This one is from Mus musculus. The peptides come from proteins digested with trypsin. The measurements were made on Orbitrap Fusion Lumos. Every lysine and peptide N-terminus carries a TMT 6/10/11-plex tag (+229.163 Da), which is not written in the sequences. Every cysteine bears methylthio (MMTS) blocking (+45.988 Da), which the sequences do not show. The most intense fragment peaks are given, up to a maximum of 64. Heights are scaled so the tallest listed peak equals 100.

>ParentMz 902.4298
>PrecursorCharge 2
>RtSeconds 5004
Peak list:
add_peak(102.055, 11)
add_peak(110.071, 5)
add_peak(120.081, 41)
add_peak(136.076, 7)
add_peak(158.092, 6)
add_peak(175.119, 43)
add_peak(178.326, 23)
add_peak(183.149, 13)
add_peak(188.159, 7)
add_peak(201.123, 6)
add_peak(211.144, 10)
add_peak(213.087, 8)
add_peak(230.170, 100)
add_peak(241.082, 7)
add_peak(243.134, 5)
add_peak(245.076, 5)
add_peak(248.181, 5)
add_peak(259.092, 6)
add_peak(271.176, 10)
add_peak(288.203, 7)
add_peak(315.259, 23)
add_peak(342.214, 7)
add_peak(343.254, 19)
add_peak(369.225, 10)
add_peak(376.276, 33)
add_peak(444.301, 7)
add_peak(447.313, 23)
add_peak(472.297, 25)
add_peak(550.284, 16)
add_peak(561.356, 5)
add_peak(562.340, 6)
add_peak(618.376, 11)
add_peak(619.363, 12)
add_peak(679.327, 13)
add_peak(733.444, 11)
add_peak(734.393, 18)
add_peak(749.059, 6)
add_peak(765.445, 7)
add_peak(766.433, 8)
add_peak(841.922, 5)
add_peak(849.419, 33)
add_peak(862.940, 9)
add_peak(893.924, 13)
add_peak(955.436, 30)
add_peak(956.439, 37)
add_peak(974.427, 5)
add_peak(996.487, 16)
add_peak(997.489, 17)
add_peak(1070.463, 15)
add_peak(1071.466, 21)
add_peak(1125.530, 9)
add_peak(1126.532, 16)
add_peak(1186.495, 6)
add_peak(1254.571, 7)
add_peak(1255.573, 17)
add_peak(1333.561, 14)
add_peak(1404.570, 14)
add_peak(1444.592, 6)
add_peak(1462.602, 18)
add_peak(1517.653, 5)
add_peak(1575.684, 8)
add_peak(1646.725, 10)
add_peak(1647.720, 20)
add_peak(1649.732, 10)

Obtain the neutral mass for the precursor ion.
The expression (m/z − 1.00728) × 2 evaluates to 1802.845 Da.

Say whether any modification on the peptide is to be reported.
None.

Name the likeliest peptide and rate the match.
#1 IEFDDFEECLLR, probability 0.99

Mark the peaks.
102.055 (Imm-E), 120.081 (Imm-F), 158.092 (y_1-17), 175.119 (y_1), 230.170 (intact tag), 271.176 (y_2-17), 288.203 (y_2), 315.259 (a_1), 343.254 (b_1), 444.301 (a_2), 472.297 (b_2), 550.284 (y_4), 619.363 (b_3), 679.327 (y_5), 734.393 (b_4), 849.419 (b_5), 955.436 (y_7), 996.487 (b_6), 997.489 (b_6+i), 1070.463 (y_8), 1125.530 (b_7), 1254.571 (b_8)

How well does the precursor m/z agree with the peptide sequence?
Against the calculated m/z of 902.4284, the error is +1.6 ppm.

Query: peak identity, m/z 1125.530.
m/z 1125.530, ion b_7, the first 7 residues (IEFDDFE), charge 1+.

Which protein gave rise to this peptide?
NADH dehydrogenase [ubiquinone] iron-sulfur protein 5 (Ndufs5, Q99LY9), residues 58 to 69.

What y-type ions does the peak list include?
y1, y2, y4, y5, y7 and y8.